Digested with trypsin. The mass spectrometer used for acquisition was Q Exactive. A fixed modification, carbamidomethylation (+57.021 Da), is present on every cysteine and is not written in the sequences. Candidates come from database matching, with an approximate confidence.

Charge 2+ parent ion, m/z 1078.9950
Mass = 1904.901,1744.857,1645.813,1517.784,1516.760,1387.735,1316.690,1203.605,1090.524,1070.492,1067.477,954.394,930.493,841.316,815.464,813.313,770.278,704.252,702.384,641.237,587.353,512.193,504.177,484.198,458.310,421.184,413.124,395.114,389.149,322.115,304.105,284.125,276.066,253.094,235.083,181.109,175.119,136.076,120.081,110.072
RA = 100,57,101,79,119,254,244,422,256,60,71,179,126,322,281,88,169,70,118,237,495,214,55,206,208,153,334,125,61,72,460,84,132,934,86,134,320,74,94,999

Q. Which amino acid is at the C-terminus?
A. Arginine, symbol R.

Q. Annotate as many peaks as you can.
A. 110.07 imm H, 175.12 y1, 235.08 b2-H2O, 253.09 b2, 276.07 DC internal, 389.15 CVE internal, 395.11 b3-H2O, 413.12 b3, 458.31 y4, 484.20 a4, 504.18 DCVE internal, 512.19 b4, 587.35 y5, 641.24 b5, 702.38 y6, 770.28 b6, 815.46 y7, 841.32 b7, 930.49 y8, 954.39 b8, 1067.48 b9, 1070.49 p-NH3 2+, 1090.52 y9, 1203.61 y10, 1316.69 y11, 1387.74 y12, 1516.76 y13, 1645.81 y14, 1904.90 y16

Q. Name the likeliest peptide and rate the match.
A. HDCVEEAILCDIDEAVIR, very high, 99%

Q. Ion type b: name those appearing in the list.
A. b2, b3, b4, b5, b6, b7, b8 and b9.

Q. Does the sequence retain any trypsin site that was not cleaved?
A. No site was missed.

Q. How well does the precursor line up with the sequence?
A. m/z (calc) = 1079.0012; error = -5.7 ppm.

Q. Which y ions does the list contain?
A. y1, y4, y5, y6, y7, y8, y9, y10, y11, y12, y13, y14 and y16.